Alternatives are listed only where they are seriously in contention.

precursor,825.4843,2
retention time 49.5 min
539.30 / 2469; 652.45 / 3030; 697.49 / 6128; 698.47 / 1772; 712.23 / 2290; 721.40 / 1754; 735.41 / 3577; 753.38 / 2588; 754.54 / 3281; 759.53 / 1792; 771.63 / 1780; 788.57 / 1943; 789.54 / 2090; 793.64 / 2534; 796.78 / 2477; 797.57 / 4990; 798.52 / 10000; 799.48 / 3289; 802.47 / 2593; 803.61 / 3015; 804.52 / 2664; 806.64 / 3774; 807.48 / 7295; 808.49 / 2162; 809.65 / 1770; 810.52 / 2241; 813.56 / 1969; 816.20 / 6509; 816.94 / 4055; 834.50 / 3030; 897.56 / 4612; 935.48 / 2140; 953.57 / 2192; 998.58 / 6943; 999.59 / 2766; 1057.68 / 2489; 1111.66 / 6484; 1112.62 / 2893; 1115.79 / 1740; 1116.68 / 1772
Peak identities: y8 798.52 | y10 998.58 | p-H2O 2+ 816.20 | y11 1111.66 | y7 697.49 | y9 897.56 | b8-H2O 735.41 | y8 13C 799.48 | b7 652.45 | b9-H2O 834.50 | y11 13C 1112.62 | y10 13C 999.59 | b8 753.38 | b6 539.30 | b10 953.57 | b10-H2O 935.48 | y7 13C 698.47
Top hit: PAADAILTVTPAAAVLR
Match probability: 0.90
PTMs: none
Chemical formula: C74H128N20O22
Mass error: +1.7 ppm
Matched intensity: 53%
Backbone bonds with an ion: 5 of 16
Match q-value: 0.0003
Measured neutral mass: 1648.954 Da
Termini: one end was not made by the enzyme
Residues whose order the peaks leave open: P1-I6, P11-R17

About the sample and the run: Run on Orbitrap Fusion ETD, fragmented with CID. Expect fragment mass errors of up to 0.5 m/z. No biological sample was used; the peptides were synthesised.